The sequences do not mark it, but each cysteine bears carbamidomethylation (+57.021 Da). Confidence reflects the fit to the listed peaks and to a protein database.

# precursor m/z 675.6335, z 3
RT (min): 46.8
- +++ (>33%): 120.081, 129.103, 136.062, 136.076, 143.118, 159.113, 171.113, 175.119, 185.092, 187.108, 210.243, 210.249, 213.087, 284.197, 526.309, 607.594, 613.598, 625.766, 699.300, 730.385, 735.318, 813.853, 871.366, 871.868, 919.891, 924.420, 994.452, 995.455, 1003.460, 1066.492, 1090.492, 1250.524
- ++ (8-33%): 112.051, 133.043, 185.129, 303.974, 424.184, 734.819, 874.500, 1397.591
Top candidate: VSPDGTAFCSGSW[+31.9898]DHTLR
How sure: strong
Calculated monoisotopic mass: 2023.8694 Da
Mass error: +4.6 ppm
Bond coverage: 10 of 17
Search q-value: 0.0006
Protein's organism: Mus musculus
Marked peaks:
y1+	175.119
y4+	526.309
y8+	1003.460
y9+	1090.492
y10+	1250.524
y10++	625.766
y11+	1397.591
y11++	699.300
y12++	734.819
y14++	813.853
y15++	871.366
y16++	919.891
y16+++	613.598
b2+	187.108
a2+	159.113
int SP	185.092
int PD	213.087
imm(F)	120.081
imm(C(cam))	133.043
y12++ isotope	735.318
y15++ isotope	871.868

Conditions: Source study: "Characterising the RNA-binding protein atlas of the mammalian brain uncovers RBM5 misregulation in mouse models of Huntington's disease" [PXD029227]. The sample was obtained from Mus musculus. Sample conditions: material: brain hemisphere dissociated cells; genotype: wild type (R6/2 littermate); treatment: UV cross-linked (254 nm); extract: oligo(dT) pull-down of RNA-bound peptides; method: Q Exactive HF, C18 nanoLC, DDA. The enzyme used for digestion was trypsin. For these spectra the fragmentation method was HCD.